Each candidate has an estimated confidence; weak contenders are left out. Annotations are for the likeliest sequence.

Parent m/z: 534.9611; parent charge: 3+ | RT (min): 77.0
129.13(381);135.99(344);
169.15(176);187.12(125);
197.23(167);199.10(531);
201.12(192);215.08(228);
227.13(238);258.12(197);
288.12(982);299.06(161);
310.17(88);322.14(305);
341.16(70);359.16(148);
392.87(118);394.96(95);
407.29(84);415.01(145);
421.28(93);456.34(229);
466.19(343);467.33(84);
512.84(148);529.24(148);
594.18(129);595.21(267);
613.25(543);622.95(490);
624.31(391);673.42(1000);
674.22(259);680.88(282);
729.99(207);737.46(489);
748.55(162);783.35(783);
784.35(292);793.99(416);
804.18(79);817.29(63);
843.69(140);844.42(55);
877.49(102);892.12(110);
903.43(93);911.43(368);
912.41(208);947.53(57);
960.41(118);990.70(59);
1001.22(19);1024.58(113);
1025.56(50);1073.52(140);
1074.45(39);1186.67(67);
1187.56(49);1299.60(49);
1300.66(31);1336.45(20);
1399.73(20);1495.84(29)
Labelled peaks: imm Y (135.99), b3 (258.12), b4-H2O (341.16), b4 (359.16), y8++ (456.34), y4 (466.19), y4 13C (467.33), y9++ (512.84), p-H2O+++ (529.24), y10++ (594.18), y5-H2O (595.21), y5 (613.25), y11++ (622.95), y12++ (673.42), y13++ (729.99), y7 (783.35), y7 13C (784.35), b9 (877.49), y8 (911.43), y8 13C (912.41), b10 (990.70), y9 (1024.58), y9 13C (1025.56)
Call: SGLTGYIKGIFGFRS
Estimated confidence: 99%
Alternative assignments: none
Modifications: none; Monoisotopic mass: 1601.8566 Da; Intensity explained: 46%; Protein's organism: Mus musculus; Observed mass: 1601.861 Da; Residues whose order the peaks leave open: S1-G2, G12-S15

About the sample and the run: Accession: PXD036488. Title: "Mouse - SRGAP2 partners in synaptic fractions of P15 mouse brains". The sample comes from Mus musculus. Sample details: strain: Swiss; material: brain synaptic membrane fraction; time: postnatal day 15; extract: co-immunoprecipitation, on-bead tryptic digest. Digestion of the proteins employed trypsin. Fragmentation: HCD; instrument: Orbitrap Fusion. Low-resolution MS/MS; allow 0.5 m/z on fragment masses.